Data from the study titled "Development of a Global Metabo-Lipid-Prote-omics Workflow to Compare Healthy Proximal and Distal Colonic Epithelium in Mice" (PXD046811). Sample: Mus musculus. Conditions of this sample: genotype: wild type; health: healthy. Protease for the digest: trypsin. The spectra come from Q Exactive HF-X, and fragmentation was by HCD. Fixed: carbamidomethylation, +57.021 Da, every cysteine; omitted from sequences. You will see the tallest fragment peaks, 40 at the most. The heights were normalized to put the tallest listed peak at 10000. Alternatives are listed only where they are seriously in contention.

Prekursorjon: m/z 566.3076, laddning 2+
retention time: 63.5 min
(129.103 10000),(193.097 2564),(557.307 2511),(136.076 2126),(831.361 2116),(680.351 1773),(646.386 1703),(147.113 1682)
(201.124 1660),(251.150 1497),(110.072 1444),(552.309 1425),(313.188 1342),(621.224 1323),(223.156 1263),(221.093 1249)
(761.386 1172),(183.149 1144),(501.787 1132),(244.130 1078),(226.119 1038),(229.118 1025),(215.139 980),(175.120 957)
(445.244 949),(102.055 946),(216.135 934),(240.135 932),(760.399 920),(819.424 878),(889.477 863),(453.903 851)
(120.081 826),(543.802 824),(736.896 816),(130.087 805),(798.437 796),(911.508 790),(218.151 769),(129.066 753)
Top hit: GYLDKLEPS[Dehydrated]K, 0.90
Mods: dehydration on S9 | Formula: C52H82N12O16 | Theoretical neutral mass: 1130.5972 Da | Bonds covered: 5 of 9 | Order not shown by the fragments: G1-Y2, D4-E7
Identified fragments: 102.055 is Imm-E | 129.103 is y1-H2O | 130.087 is y1-NH3 | 136.076 is Imm-Y | 147.113 is y1 | 193.097 is a2 | 216.135 is y2 | 221.093 is b2 | 313.188 is y3 | 557.307 is p-H2O^2 | 798.437 is y7 | 819.424 is b7